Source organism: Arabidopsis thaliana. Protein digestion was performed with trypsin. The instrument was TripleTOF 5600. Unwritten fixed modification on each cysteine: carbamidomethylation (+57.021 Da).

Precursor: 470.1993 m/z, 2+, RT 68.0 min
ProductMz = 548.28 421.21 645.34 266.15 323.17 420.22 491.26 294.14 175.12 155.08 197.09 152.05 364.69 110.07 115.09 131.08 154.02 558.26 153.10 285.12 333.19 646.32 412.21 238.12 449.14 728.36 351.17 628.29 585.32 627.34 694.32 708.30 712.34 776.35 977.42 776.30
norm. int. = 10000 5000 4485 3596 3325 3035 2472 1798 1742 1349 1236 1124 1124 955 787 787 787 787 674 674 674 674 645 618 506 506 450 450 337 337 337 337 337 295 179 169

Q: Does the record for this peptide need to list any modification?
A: Yes. On the peptide: acetylation on the N-terminus and phosphorylation on T2.

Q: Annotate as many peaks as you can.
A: 175.12 y1, 333.19 y3, 420.22 y4, 491.26 y5, 548.28 y6, 645.34 y7, 323.17 y7++, 449.14 b4, 728.36 y8-H3PO4, 364.69 y8-H3PO4++, 197.09 b2-H3PO4, 294.14 b3-H3PO4, 351.17 b4-H3PO4, 421.21 prec-H3PO4++

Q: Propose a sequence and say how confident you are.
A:
  (+42.01)-AT(+79.97)PGASSAR	firm

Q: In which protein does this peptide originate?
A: 14-3-3-like protein GF14 chi (GRF1, P42643), residues 2 to 10; it is shared, with other genes numbering 2.

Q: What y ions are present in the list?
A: y1, y3, y4, y5, y6 and y7.